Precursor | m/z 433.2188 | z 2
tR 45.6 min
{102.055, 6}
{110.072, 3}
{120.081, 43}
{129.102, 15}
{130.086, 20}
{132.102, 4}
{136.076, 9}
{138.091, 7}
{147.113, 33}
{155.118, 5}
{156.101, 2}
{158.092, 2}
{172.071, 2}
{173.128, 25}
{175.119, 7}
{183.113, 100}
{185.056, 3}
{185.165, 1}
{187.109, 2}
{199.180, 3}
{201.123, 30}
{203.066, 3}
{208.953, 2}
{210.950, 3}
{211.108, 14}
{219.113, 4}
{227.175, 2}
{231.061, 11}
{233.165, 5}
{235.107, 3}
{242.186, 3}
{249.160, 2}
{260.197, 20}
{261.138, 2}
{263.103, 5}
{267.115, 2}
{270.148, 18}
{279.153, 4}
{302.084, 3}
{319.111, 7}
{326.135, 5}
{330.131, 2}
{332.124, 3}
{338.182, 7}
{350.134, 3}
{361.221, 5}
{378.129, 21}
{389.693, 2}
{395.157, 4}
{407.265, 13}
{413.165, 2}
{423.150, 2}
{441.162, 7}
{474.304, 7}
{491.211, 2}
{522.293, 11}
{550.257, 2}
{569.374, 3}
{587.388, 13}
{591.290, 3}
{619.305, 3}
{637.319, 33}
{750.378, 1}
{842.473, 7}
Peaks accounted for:
120.081 → imm F
147.113 → y1
637.319 → y5
201.123 → a2
378.129 → int. DDF
130.086 → y1-NH3
260.197 → y2
129.102 → y1-H2O
211.108 → b2-H2O
407.265 → y3
522.293 → y4
231.061 → int. DD
441.162 → b4-H2O
102.055 → a1
326.135 → b3-H2O
263.103 → int. DF
242.186 → y2-H2O
235.107 → int. DF-CO
619.305 → y5-H2O
203.066 → int. DD-CO
491.211 → int. DDFL
330.131 → int. VDD
Potential peptides:
* EVDDFLK - 99%
Mods: none; Chemical formula: C39H60N8O14; Monoisotopic mass: 864.4229 Da; Precursor error: +0.2 ppm; Intensity explained: 51%; Cleavages seen: 5 of 6; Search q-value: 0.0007

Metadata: The specimen is from Drosophila melanogaster. The peptides come from proteins digested with trypsin. Instrument: Q Exactive, HCD.